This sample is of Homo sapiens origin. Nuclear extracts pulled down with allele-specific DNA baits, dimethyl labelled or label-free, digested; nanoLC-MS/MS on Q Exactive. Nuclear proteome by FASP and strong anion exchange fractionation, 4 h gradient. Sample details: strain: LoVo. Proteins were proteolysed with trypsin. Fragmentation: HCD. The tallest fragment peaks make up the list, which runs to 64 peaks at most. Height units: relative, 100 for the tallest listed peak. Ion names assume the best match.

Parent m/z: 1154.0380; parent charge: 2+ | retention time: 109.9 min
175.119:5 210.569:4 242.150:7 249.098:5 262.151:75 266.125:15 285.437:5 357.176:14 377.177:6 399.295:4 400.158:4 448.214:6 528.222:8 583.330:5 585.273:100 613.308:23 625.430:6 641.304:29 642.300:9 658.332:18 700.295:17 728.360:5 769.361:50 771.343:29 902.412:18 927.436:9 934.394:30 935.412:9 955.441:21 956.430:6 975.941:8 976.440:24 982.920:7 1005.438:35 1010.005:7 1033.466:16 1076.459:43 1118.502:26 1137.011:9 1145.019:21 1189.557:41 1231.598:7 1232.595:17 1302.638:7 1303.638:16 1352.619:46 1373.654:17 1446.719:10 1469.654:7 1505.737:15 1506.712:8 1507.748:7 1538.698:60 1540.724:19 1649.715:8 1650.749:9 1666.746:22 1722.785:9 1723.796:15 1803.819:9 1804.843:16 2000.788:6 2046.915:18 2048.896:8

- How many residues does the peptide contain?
  19 amino acid residues.

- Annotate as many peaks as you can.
  175.119 y(1) | 262.151 y(2) | 377.177 y(3) | 448.214 y(4) | 585.273 y(5) | 700.295 y(6) | 771.343 y(7) | 934.394 y(8) | 1005.438 y(9) | 1076.459 y(10) | 1189.557 y(11) | 1352.619 y(12) | 1538.698 y(13) | 1666.746 y(14) | 1803.819 y(15) | 902.412 y(15)^2+ | 975.941 y(16)^2+ | 1033.466 y(17)^2+ | 242.150 b(2) | 357.176 b(3) | 641.304 b(5) | 769.361 b(6) | 955.441 b(7) | 1118.502 b(8) | 1231.598 b(9) | 1302.638 b(10) | 1373.654 b(11) | 1722.785 b(14) | 1649.715 y(14)-NH3 | 2048.896 y(17)-NH3 | 613.308 a(5) | 1145.019 precursor-H2O^2+ | 266.125 internal HQ | 400.158 internal DFH | 528.222 internal QDFH | 1723.796 b(14) isotope

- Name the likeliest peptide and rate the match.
  LQDFHQWYLAAYADHADSR - confident

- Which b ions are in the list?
  b2, b3, b5, b6, b7, b8, b9, b10, b11 and b14.

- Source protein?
  Condensin-2 complex subunit H2 (NCAPH2, Q6IBW4), residues 359 to 377.

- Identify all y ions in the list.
  y1, y2, y3, y4, y5, y6, y7, y8, y9, y10, y11, y12, y13, y14, y15, y16 and y17.